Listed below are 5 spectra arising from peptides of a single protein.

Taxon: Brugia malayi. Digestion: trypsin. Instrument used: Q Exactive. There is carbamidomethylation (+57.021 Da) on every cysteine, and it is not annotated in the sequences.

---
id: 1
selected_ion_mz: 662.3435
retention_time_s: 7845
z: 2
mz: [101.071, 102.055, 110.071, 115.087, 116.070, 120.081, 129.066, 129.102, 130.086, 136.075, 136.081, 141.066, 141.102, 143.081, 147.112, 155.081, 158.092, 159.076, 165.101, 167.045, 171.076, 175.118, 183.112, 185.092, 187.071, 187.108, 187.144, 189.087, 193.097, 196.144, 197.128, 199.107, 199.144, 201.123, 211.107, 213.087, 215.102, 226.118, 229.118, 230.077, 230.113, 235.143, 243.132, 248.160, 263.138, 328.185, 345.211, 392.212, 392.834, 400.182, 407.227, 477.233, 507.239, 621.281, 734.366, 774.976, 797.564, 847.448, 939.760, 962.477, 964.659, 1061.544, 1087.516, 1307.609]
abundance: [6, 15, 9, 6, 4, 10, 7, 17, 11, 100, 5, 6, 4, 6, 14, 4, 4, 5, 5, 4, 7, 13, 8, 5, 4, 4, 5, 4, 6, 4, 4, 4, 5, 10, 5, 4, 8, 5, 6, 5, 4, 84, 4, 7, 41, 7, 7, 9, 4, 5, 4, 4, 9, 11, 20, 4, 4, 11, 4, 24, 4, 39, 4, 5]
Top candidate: YVVDILNDGSTK 99%
Peak annotations:
m/z 129.10: y1-18
m/z 130.09: y1-17
m/z 136.08: imm Y
m/z 147.11: y1
m/z 171.08: int. ST-18
m/z 187.11: int. VD-28
m/z 189.09: int. ST
m/z 199.14: int. VV
m/z 201.12: int. DI-28
m/z 215.10: int. VD
m/z 229.12: int. DI
m/z 230.08: int. ND
m/z 235.14: a2
m/z 248.16: y2
m/z 263.14: b2
m/z 328.19: int. VDI
m/z 392.21: y4
m/z 400.18: int. LNDG
m/z 477.23: b4
m/z 507.24: y5
m/z 621.28: y6
m/z 734.37: y7
m/z 847.45: y8
m/z 962.48: y9
m/z 1061.54: y10

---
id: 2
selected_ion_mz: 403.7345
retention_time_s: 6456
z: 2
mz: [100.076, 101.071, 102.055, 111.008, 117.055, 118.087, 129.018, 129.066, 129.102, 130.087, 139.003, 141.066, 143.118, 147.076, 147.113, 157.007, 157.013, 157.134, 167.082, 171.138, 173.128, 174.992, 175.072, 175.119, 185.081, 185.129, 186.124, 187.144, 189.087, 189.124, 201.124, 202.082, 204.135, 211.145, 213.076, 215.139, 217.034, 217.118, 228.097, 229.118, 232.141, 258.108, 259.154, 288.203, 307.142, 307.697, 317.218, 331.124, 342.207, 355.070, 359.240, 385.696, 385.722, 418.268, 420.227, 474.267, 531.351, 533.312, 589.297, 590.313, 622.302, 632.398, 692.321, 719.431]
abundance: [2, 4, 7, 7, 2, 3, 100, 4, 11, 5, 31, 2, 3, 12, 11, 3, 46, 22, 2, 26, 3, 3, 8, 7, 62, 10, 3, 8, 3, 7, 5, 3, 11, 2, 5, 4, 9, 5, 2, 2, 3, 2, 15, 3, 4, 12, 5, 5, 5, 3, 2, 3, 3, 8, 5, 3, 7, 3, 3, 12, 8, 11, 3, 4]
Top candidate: SSTLTIGK 99%
Peak annotations:
m/z 129.10: y1-18
m/z 130.09: y1-17
m/z 147.08: a2
m/z 147.11: y1
m/z 175.07: b2
m/z 186.12: y2-18
m/z 201.12: y4-17^2
m/z 204.14: y2
m/z 258.11: b3-18
m/z 307.70: y6-18^2
m/z 317.22: y3
m/z 418.27: y4
m/z 531.35: y5
m/z 632.40: y6
m/z 719.43: y7

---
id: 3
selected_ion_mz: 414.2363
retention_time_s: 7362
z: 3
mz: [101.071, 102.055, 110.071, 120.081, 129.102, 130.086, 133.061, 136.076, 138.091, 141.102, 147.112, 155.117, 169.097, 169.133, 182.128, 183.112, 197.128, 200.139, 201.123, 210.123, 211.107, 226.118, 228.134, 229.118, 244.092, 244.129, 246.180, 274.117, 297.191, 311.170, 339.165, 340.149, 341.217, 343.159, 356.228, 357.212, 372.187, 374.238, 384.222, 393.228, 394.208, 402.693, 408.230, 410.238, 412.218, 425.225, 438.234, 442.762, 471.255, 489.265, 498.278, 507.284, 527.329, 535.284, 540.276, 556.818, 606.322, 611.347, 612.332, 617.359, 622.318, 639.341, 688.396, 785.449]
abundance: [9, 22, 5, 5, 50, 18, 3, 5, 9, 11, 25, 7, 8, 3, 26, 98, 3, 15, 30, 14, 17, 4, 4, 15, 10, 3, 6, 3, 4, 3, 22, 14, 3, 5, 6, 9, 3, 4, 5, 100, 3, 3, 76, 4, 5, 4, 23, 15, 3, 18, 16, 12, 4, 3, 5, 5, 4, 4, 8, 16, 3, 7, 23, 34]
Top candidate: QVEVPAKDQVK 99%
Peak annotations:
m/z 101.07: a1
m/z 102.06: imm E
m/z 129.10: y1-18
m/z 130.09: y1-17
m/z 141.10: int. PA-28
m/z 147.11: y1
m/z 169.10: int. PA
m/z 169.13: int. VP-28
m/z 197.13: int. VP
m/z 200.14: a2
m/z 201.12: int. VE-28
m/z 210.12: b2-18
m/z 211.11: b2-17
m/z 228.13: b2
m/z 229.12: int. VE
m/z 244.09: int. DQ
m/z 244.13: int. KD
m/z 246.18: y2
m/z 297.19: int. PAK
m/z 339.17: b3-18
m/z 340.15: b3-17
m/z 343.16: int. DQV
m/z 356.23: y3-18
m/z 357.21: y3-17
m/z 372.19: int. KDQ
m/z 374.24: y3
m/z 384.22: y7-18^2
m/z 393.23: y7^2
m/z 408.23: precursor-18^3
m/z 412.22: int. PAKD
m/z 425.23: b8-18^2
m/z 438.23: b4-18
m/z 442.76: y8^2
m/z 471.26: y4-18
m/z 489.27: y4
m/z 498.28: y9-18^2
m/z 507.28: y9^2
m/z 535.28: b5-18
m/z 540.28: int. PAKDQ
m/z 556.82: y10^2
m/z 606.32: b6-18
m/z 617.36: y5
m/z 639.34: int. PAKDQV
m/z 688.40: y6
m/z 785.45: y7

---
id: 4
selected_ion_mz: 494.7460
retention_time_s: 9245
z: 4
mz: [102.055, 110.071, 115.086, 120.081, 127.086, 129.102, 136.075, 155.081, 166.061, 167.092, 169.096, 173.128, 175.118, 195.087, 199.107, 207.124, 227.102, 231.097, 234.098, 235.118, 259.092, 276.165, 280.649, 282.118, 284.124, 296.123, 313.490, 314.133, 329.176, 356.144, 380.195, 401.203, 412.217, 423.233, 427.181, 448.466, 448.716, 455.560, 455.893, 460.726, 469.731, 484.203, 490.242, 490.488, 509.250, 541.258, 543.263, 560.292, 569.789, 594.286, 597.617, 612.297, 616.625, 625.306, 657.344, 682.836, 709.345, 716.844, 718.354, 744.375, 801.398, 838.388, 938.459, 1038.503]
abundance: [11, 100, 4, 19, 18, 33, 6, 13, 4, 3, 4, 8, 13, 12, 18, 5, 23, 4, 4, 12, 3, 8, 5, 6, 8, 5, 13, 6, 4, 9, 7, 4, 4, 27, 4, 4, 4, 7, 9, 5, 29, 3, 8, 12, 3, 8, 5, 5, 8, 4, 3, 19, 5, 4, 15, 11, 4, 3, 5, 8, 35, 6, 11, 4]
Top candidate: KGPEEAPESIHGSPHFTR 99%
Peak annotations:
m/z 102.06: imm E
m/z 110.07: imm H
m/z 120.08: imm F
m/z 127.09: int. GP-28
m/z 155.08: int. GP
m/z 167.09: int. HG-28
m/z 169.10: b2-17
m/z 175.12: y1
m/z 195.09: int. HG
m/z 199.11: int. PE-28
m/z 207.12: int. PH-28
m/z 227.10: int. PE
m/z 231.10: int. EE-28
m/z 235.12: int. PH
m/z 259.09: int. EE
m/z 276.17: y2
m/z 280.65: y4^2
m/z 282.12: int. HGS
m/z 284.12: int. GPE
m/z 296.12: int. PES-18
m/z 313.49: y8^3
m/z 314.13: int. PES
m/z 329.18: y5^2
m/z 356.14: int. PEE
m/z 380.20: y10^3
m/z 401.20: y7^2
m/z 412.22: b4
m/z 423.23: y3
m/z 427.18: int. PEEA
m/z 448.47: y16^4
m/z 448.72: y16^4 13C
m/z 455.56: y12^3
m/z 455.89: y12^3 13C
m/z 460.73: y8-18^2
m/z 469.73: y8^2
m/z 490.24: precursor-18^4
m/z 490.49: precursor-17^4
m/z 541.26: b5
m/z 543.26: y4-17
m/z 560.29: y4
m/z 569.79: y10^2
m/z 594.29: b6-18
m/z 597.62: y16^3
m/z 612.30: b6
m/z 616.63: y17^3
m/z 625.31: y11-18^2
m/z 657.34: y5
m/z 682.84: y12^2
m/z 709.35: b7
m/z 718.35: y13^2
m/z 744.38: y6
m/z 801.40: y7
m/z 838.39: b8
m/z 938.46: y8
m/z 1038.50: b10

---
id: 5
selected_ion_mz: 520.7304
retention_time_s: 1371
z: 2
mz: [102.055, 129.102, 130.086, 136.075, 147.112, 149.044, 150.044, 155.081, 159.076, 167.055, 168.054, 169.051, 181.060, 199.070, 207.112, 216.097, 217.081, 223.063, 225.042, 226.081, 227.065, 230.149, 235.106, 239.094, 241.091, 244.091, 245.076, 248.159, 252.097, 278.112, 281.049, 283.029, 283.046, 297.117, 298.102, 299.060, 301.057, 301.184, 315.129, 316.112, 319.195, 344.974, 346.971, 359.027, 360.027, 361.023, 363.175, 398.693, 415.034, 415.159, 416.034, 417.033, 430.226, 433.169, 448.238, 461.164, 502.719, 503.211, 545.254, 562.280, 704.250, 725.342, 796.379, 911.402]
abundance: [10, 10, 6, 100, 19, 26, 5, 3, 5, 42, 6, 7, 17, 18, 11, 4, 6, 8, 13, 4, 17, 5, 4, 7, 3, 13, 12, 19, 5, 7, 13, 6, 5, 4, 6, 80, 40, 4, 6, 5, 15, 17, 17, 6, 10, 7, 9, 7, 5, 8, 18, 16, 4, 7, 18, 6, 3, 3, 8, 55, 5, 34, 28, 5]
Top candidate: EDAYNEATK 99%
Peak annotations:
m/z 102.06: a1
m/z 129.10: y1-18
m/z 130.09: y1-17
m/z 136.08: imm Y
m/z 147.11: y1
m/z 207.11: int. AY-28
m/z 216.10: int. NE-28
m/z 217.08: a2
m/z 226.08: int. NE-18
m/z 227.07: b2-18
m/z 230.15: y2-18
m/z 235.11: int. AY
m/z 244.09: int. NE
m/z 245.08: b2
m/z 248.16: y2
m/z 278.11: int. YN
m/z 297.12: int. NEA-18
m/z 298.10: b3-18
m/z 301.18: y3-18
m/z 315.13: int. NEA
m/z 316.11: b3
m/z 319.20: y3
m/z 363.18: y6^2
m/z 398.69: y7^2
m/z 430.23: y4-18
m/z 448.24: y4
m/z 461.16: b4-18
m/z 545.25: y5-17
m/z 562.28: y5
m/z 704.25: b6-18
m/z 725.34: y6
m/z 796.38: y7
m/z 911.40: y8

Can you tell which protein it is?
Prion-like-, putative (Bma-ketn-1, A0A4E9FQM8).